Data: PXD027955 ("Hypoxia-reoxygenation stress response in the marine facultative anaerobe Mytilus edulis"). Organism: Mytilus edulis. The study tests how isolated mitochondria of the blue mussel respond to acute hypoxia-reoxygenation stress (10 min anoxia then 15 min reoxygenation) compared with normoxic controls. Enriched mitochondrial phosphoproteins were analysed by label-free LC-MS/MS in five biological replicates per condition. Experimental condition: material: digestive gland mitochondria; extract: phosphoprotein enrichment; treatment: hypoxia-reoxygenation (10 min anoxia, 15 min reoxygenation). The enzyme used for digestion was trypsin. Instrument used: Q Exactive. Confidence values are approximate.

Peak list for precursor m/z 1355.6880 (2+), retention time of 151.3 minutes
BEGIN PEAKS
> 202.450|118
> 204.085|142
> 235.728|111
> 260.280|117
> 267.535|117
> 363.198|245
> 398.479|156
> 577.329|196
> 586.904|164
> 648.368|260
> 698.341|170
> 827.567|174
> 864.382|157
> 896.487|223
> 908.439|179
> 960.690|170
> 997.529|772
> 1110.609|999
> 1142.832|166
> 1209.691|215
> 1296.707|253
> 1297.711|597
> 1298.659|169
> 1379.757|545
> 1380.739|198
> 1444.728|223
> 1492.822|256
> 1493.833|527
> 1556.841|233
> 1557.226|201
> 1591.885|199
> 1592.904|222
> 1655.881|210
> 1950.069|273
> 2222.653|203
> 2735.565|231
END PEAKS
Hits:
  AELQQQDNQVLM[Oxidation]SVITTFATITSR (prob. 0.90)
Modified residues: oxidation on M12; Monoisotopic mass: 2709.3643 Da; Explained intensity: 46%; Bond coverage: 11 of 23; Observed mass: 2709.361 Da; Order not shown by the fragments: A1-Q6, D7-Q9, L11-M12, T17-F18, T20-I21, T22-R24
Annotated peaks:
363.198,y3
577.329,y5
648.368,y6
698.341,b6
896.487,y8
997.529,y9
1110.609,y10
1209.691,y11
1296.707,y12
1379.757,y13-CH4SO
1556.841,y14
1655.881,y15